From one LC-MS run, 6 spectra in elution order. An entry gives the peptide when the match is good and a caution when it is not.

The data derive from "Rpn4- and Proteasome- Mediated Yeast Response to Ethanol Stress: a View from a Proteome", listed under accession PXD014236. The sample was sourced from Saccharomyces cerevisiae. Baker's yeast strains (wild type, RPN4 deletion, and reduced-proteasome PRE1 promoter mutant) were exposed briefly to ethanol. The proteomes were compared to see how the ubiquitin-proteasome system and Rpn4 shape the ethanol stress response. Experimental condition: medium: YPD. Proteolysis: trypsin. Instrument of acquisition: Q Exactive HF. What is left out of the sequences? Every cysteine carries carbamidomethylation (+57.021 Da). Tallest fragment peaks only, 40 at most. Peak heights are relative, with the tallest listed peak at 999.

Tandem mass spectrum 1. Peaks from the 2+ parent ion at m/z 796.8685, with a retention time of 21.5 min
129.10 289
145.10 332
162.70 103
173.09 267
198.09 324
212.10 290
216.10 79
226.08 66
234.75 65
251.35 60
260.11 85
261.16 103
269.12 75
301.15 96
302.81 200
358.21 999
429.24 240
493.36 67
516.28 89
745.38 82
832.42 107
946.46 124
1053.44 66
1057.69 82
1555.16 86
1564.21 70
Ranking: {"TAQSMQNSTQSAPNK": "99%"}
Calculated mass: 1591.7260 Da | Error: -2.3 ppm | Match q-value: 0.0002 | Termini: one end was not made by the enzyme | Stretches of unproven order: T1-A2, S4-Q6, T9-Q10, N14-K15
Fragment matches:
129.10 289 y1-18
145.10 332 a2
162.70 103 none
173.09 267 b2
198.09 324 int(QS-18)
212.10 290 int(PN)
216.10 79 int(QS)
226.08 66 none
234.75 65 none
251.35 60 none
260.11 85 int(MQ)
261.16 103 y2
269.12 75 none
301.15 96 b3
302.81 200 none
358.21 999 y3
429.24 240 y4
493.36 67 none
516.28 89 y5
745.38 82 y7
832.42 107 y8
946.46 124 y9
1053.44 66 none
1057.69 82 none
1555.16 86 none
1564.21 70 none

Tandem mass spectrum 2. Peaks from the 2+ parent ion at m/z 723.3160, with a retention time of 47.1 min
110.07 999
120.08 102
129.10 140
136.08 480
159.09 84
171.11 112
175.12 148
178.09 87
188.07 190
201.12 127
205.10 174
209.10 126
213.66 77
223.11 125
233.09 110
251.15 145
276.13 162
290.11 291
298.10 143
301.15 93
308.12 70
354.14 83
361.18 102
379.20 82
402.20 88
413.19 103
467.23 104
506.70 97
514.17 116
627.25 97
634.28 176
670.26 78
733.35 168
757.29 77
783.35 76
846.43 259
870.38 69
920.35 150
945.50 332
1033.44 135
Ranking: {"YSGVCHTDLHAW": "85%", "another sequence or form": "15%"}
Calculated mass: 1444.6194 Da | Error: -1.3 ppm | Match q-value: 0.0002 | Termini: one end was not made by the enzyme | Stretches of unproven order: Y1-G3, V4-D8
Fragment matches:
110.07 999 imm(H)
120.08 102 none
129.10 140 none
136.08 480 imm(Y)
159.09 84 imm(W)
171.11 112 none
175.12 148 none
178.09 87 none
188.07 190 none
201.12 127 none
205.10 174 y1
209.10 126 int(HA)
213.66 77 none
223.11 125 a2
233.09 110 b2-18
251.15 145 int(LH)
276.13 162 y2
290.11 291 b3-18
298.10 143 int(CH)
301.15 93 none
308.12 70 b3
354.14 83 int(HTD)
361.18 102 none
379.20 82 none
402.20 88 none
413.19 103 y3
467.23 104 int(HTDL)
506.70 97 none
514.17 116 int(CHTD)
627.25 97 none
634.28 176 none
670.26 78 none
733.35 168 none
757.29 77 none
783.35 76 none
846.43 259 none
870.38 69 none
920.35 150 b8
945.50 332 none
1033.44 135 b9

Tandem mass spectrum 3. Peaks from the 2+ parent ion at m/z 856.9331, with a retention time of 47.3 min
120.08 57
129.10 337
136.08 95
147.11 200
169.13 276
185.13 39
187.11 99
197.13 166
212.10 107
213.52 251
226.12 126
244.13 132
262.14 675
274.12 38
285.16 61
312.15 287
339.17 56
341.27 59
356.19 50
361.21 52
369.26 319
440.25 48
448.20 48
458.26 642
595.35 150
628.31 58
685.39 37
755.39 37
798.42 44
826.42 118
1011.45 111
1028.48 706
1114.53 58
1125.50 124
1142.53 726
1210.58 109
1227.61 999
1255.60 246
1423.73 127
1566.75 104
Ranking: {"RVLPECASDNLPVDK": "99%"}
Calculated mass: 1711.8563 Da | Error: -2.7 ppm | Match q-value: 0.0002 | Termini: one end was not made by the enzyme | Stretches of unproven order: R1-L3, P4-E5, S8-D9
Fragment matches:
120.08 57 none
129.10 337 y1-18
136.08 95 none
147.11 200 y1
169.13 276 int(PV-28)
185.13 39 none
187.11 99 none
197.13 166 int(PV)
212.10 107 none
213.52 251 none
226.12 126 none
244.13 132 y2-18
262.14 675 y2
274.12 38 none
285.16 61 none
312.15 287 int(PVD)
339.17 56 none
341.27 59 a3
356.19 50 none
361.21 52 y3
369.26 319 b3
440.25 48 y4-18
448.20 48 none
458.26 642 y4
595.35 150 b5
628.31 58 b11^2
685.39 37 y6
755.39 37 b6
798.42 44 a7
826.42 118 b7
1011.45 111 b9-17
1028.48 706 b9
1114.53 58 a10
1125.50 124 b10-17
1142.53 726 b10
1210.58 109 none
1227.61 999 a11
1255.60 246 b11
1423.73 127 none
1566.75 104 b14

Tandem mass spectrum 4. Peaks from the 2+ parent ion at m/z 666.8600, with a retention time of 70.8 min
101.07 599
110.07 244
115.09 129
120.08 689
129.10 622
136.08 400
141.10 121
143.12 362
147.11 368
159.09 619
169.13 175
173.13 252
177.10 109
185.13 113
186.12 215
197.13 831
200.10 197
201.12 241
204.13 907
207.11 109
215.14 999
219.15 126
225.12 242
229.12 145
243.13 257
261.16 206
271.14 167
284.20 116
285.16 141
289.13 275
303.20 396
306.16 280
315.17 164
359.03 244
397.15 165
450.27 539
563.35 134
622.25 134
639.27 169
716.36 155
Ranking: {"ELENNGLIFVGK": "99%"}
Calculated mass: 1331.7085 Da | Error: -2.3 ppm | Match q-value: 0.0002 | Termini: one end was not made by the enzyme | Stretches of unproven order: E1-L2, E3-L7
Fragment matches:
101.07 599 none
110.07 244 none
115.09 129 none
120.08 689 imm(F)
129.10 622 y1-18
136.08 400 none
141.10 121 none
143.12 362 none
147.11 368 y1
159.09 619 none
169.13 175 none
173.13 252 none
177.10 109 none
185.13 113 none
186.12 215 y2-18
197.13 831 none
200.10 197 none
201.12 241 none
204.13 907 y2
207.11 109 none
215.14 999 a2
219.15 126 none
225.12 242 b2-18
229.12 145 none
243.13 257 b2
261.16 206 none
271.14 167 none
284.20 116 int(GLI)
285.16 141 int(NGL)
289.13 275 none
303.20 396 y3
306.16 280 none
315.17 164 none
359.03 244 none
397.15 165 none
450.27 539 y4
563.35 134 y5
622.25 134 none
639.27 169 b6-18
716.36 155 none

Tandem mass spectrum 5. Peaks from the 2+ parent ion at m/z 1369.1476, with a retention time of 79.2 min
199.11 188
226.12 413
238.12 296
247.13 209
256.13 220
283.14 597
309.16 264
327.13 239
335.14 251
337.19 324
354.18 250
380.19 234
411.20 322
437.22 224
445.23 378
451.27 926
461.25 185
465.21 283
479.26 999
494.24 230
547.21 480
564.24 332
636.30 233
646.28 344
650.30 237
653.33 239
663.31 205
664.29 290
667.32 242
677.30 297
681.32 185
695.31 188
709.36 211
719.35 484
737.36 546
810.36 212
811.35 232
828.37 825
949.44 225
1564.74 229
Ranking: {"FYGAAGGAPGAGPVPGAGAGPTGAPDNGPTVE": "60%", "another sequence or form": "40%"}
Fragment matches:
199.11 188 none
226.12 413 int(GAP)
238.12 296 int(GPT-18)
247.13 209 y2
256.13 220 int(GPT)
283.14 597 a2
309.16 264 none
327.13 239 int(PDN)
335.14 251 none
337.19 324 none
354.18 250 int(PGAGA)
380.19 234 int(PGAGP)
411.20 322 int(PGAGAG)
437.22 224 none
445.23 378 y4
451.27 926 none
461.25 185 none
465.21 283 none
479.26 999 int(PGAGPV)
494.24 230 none
547.21 480 none
564.24 332 none
636.30 233 none
646.28 344 none
650.30 237 none
653.33 239 none
663.31 205 none
664.29 290 none
667.32 242 a8
677.30 297 b8-18
681.32 185 none
695.31 188 b8
709.36 211 none
719.35 484 none
737.36 546 none
810.36 212 y8-18
811.35 232 y8-17
828.37 825 y8
949.44 225 none
1564.74 229 y18

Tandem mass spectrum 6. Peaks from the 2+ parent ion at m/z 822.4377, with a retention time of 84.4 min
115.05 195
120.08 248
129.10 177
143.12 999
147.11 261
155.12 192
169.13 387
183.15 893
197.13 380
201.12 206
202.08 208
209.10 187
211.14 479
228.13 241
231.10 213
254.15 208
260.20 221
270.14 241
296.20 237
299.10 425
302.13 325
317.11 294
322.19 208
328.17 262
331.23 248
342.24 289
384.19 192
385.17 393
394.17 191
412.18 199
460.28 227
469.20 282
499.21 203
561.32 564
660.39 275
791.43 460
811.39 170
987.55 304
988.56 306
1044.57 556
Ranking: {"GIGGSDLGPVMVTEALK": "99%"}
Calculated mass: 1642.8600 Da | Error: +0.5 ppm | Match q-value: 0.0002 | Termini: one end was not made by the enzyme | Stretches of unproven order: G1-G3, G4-L7, P9-V10
Fragment matches:
115.05 195 none
120.08 248 none
129.10 177 y1-18
143.12 999 a2
147.11 261 y1
155.12 192 none
169.13 387 none
183.15 893 none
197.13 380 none
201.12 206 none
202.08 208 int(GGS)
209.10 187 none
211.14 479 none
228.13 241 b3
231.10 213 none
254.15 208 int(GPV)
260.20 221 y2
270.14 241 none
296.20 237 none
299.10 425 none
302.13 325 int(TEA)
317.11 294 int(GGSD)
322.19 208 none
328.17 262 int(PVM)
331.23 248 y3
342.24 289 none
384.19 192 none
385.17 393 none
394.17 191 none
412.18 199 none
460.28 227 y4
469.20 282 b6-18
499.21 203 none
561.32 564 y5
660.39 275 y6
791.43 460 y7
811.39 170 none
987.55 304 y9
988.56 306 y9 M+1
1044.57 556 y10